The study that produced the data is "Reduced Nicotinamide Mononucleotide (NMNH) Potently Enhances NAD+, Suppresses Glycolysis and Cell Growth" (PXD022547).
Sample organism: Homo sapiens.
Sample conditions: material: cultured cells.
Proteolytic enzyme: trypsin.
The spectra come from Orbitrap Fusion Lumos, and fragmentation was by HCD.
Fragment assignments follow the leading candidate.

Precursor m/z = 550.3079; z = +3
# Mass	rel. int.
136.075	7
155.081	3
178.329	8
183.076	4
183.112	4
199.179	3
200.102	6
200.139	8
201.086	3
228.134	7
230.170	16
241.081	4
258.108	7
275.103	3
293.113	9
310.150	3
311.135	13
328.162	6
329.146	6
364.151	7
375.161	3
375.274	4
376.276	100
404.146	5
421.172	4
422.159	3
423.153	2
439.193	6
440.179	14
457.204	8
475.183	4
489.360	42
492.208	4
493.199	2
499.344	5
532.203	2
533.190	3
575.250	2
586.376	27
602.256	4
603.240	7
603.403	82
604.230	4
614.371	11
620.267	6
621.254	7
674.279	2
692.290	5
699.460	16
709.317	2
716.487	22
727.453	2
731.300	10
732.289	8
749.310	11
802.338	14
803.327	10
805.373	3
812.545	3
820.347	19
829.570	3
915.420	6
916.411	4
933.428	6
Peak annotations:
y(1) +K[TMT6plex]	376.28
y(2) +I	489.36
y(3) +N	603.40
y(4) +L	716.49
y(5) +L	829.57
b(2) +QA	200.10
b(3) +Q	328.16
b(4) +E	457.20
b(5) +Y	620.27
b(6) +E	749.31
b(7) +A	820.35
b(8) +L	933.43
y(3)-NH3	586.38
y(4)-NH3	699.46
y(5)-NH3	812.55
b(2)-NH3	183.08
b(3)-H2O	310.15
b(3)-NH3	311.14
b(4)-H2O	439.19
b(4)-NH3	440.18
b(5)-H2O	602.26
b(5)-NH3	603.24
b(6)-H2O	731.30
b(6)-NH3	732.29
b(7)-H2O	802.34
b(7)-NH3	803.33
b(8)-H2O	915.42
b(8)-NH3	916.41
LN-CO internal	200.14
EA internal	201.09
LN internal	228.13
QE internal	258.11
EY-H2O internal	275.10
EY internal	293.11
AQE internal	329.15
YEA internal	364.15
QEY internal	421.17
AQEY internal	492.21
imm. Y	136.08
intact tag	230.17
Best candidate: QAQEYEALLNIK[TMT6plex]
Match probability: 99%
Mods: a TMT 6/10/11-plex tag on K12
Formula: C71[13C]4H122N17[15N]O23
Matched intensity: 85%
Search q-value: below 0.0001
Organism: Homo sapiens
Measured neutral mass: 1647.902 Da